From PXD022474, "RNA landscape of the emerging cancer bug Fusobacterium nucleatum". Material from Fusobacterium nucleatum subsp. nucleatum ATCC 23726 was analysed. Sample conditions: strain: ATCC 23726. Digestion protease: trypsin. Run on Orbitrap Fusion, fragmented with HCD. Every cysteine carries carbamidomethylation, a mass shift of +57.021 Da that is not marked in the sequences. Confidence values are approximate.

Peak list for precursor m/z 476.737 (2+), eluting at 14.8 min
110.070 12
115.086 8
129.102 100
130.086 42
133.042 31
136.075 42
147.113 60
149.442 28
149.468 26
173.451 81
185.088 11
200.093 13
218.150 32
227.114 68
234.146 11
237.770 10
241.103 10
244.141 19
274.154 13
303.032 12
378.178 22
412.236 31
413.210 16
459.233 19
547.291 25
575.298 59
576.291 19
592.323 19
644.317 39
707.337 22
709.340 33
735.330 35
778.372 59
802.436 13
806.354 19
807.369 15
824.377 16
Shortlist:
1. SRPAYCAK [0.98]
Elemental formula: C40H65N13O12S; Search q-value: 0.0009; From protein: Glutaconyl-CoA decarboxylase subunit alpha (gcdA, D5RC23); Protein positions: 525-532; Observed mass: 951.459 Da; Order taken from the database: S1-R2, P3-A4
Marked peaks: 129.102 [y1-H2O] | 227.114 [b2-NH3] | 147.113 [y1] | 778.372 [a7] | 575.298 [b5] | 130.086 [y1-NH3] | 136.075 [immonium Y] | 735.330 [b6] | 709.340 [y6] | 218.150 [y2] | 133.042 [immonium C(cam)] | 412.236 [b4] | 378.178 [y3] | 806.354 [b7] | 244.141 [b2]